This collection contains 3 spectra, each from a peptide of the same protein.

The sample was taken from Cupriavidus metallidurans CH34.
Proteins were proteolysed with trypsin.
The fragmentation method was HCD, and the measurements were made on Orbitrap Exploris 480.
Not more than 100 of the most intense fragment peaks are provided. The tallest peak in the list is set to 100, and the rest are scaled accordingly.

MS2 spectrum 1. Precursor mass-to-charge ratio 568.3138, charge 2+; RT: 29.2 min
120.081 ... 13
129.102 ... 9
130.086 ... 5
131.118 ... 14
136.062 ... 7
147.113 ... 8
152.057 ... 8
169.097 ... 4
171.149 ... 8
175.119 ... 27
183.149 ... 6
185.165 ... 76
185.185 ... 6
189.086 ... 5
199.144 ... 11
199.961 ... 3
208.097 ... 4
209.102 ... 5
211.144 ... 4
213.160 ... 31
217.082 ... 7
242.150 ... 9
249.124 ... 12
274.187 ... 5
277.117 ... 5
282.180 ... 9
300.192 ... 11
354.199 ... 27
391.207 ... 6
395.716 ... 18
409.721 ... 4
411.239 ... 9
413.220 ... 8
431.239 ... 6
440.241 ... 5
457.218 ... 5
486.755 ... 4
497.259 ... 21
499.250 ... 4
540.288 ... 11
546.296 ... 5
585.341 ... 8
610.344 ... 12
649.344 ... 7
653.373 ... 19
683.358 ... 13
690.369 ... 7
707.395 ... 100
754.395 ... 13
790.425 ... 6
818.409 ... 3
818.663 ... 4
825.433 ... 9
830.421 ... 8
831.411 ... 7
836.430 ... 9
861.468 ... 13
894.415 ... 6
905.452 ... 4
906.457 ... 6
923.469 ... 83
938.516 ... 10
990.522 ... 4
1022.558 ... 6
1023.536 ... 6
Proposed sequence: IVSEPLGGAHR - 0.99
Peak annotations: 707.395 y7 | 923.469 y9 | 185.165 a2 | 213.160 b2 | 354.199 y7^2 | 175.119 y1 | 497.259 y5 | 610.344 y6 | 300.192 b3 | 282.180 b3-H2O | 836.430 y8 | 217.082 int SE | 690.369 y7-NH3 | 183.149 int PL-CO | 189.086 int SE-CO | 209.102 int AH | 440.241 y4 | 409.721 y8-H2O^2 | 905.452 y9-H2O | 211.144 int PL

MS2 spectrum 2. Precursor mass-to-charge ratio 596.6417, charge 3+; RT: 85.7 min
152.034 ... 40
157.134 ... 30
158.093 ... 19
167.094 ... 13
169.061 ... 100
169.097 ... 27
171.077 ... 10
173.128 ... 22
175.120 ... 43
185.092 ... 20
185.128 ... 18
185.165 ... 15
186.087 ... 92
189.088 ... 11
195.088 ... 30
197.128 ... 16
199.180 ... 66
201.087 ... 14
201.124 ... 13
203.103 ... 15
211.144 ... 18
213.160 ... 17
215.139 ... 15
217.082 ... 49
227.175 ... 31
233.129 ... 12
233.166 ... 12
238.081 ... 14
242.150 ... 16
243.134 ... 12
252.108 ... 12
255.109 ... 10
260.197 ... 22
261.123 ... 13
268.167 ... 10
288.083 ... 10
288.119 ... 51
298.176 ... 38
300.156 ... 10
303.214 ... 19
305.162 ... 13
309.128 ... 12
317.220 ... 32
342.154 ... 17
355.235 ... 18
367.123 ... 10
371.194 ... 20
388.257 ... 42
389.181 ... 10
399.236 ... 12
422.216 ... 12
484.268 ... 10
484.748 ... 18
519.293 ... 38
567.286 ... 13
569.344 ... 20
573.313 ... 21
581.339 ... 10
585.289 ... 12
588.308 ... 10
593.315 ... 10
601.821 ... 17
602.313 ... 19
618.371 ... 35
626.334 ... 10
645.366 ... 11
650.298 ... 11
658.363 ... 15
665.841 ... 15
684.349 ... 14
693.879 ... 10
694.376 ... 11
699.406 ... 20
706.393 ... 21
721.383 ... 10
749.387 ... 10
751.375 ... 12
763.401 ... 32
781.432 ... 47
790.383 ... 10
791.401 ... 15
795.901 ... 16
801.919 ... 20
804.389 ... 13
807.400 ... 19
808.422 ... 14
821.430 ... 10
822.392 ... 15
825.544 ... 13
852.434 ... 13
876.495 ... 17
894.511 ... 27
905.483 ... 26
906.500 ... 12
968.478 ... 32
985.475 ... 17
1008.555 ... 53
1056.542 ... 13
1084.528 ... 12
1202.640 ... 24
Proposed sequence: GQSEAIGHNLYVMAGLK - 0.99
Peak annotations: 169.061 b2-NH3 | 186.087 b2 | 1008.555 y9 | 288.119 int SEA | 781.432 y7 | 388.257 y4 | 519.293 y5 | 618.371 y6 | 317.220 y3 | 894.511 y8 | 1202.640 y11 | 260.197 y2 | 573.313 y10^2 | 371.194 int EAIG | 801.919 y15^2 | 158.093 a2 | 601.821 y11^2 | 242.150 int AIG | 658.363 y12^2 | 422.216 int IGHN | 309.128 int GHN | 694.376 y13^2 isotope | 749.387 y14-H2O^2 | 255.109 b3-H2O | 693.879 y13^2 | 593.315 y11-NH3^2

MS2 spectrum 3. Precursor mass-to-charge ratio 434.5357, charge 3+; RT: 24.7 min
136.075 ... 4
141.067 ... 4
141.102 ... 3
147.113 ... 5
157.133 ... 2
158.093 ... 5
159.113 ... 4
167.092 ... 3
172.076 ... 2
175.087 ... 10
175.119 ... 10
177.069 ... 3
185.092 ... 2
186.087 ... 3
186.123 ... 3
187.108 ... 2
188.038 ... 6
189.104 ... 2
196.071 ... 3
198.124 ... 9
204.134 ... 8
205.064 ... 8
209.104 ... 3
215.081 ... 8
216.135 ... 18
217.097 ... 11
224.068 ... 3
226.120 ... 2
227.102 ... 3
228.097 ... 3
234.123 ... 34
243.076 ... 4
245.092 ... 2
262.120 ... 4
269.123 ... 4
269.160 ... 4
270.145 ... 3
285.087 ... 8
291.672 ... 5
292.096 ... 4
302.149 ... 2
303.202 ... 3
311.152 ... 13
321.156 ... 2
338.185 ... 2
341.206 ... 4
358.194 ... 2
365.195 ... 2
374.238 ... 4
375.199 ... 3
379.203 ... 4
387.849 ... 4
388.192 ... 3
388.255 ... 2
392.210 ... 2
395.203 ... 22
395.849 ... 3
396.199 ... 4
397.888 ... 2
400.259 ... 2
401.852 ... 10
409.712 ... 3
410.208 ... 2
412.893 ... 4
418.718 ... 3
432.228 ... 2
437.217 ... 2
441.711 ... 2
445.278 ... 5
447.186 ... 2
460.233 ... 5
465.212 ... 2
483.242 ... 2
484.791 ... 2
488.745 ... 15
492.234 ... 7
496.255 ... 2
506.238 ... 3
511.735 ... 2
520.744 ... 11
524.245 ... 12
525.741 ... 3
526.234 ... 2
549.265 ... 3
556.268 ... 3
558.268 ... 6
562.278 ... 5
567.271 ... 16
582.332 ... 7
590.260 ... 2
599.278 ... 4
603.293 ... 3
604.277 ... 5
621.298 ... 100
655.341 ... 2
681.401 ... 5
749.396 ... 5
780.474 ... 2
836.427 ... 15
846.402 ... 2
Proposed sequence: NFGM[Oxidation]SKPEGYR - 0.99
Peak annotations: 621.298 y5 | 234.123 a2 | 395.203 y3 | 216.135 int SK | 836.427 y7 | 488.745 y9-CH4SO^2 | 311.152 y5^2 | 524.245 y4 | 520.744 y9^2 | 175.119 y1 | 198.124 int SK-H2O | 205.064 int GM[Oxidation] | 492.234 y8^2 | 604.277 y5-NH3 | 749.396 y6 | 158.093 y1-NH3 | 460.233 y8-CH4SO^2 | 262.120 b2 | 292.096 int GM[Oxidation]S | 136.075 imm. Y | 603.293 y5-H2O | 177.069 int GM[Oxidation]-CO | 375.199 y6^2 | 409.712 y7-H2O^2 | 506.238 y4-H2O | 418.718 y7^2 | 227.102 int PE | 338.185 y2 | 245.092 b2-NH3 | 511.735 y9-H2O^2 | 321.156 y2-NH3 | 447.186 int PEGY | 302.149 y5-H2O^2

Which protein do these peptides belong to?
Acetyl-coenzyme A carboxylase carboxyl transferase subunit alpha (accA, Q1LPF3).

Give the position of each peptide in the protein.
NFGMSKPEGYR (128-138), GQSEAIGHNLYVMAGLK (173-189), IVSEPLGGAHR (264-274).

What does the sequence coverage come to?
Covered: 39 of 323 residues = 12%.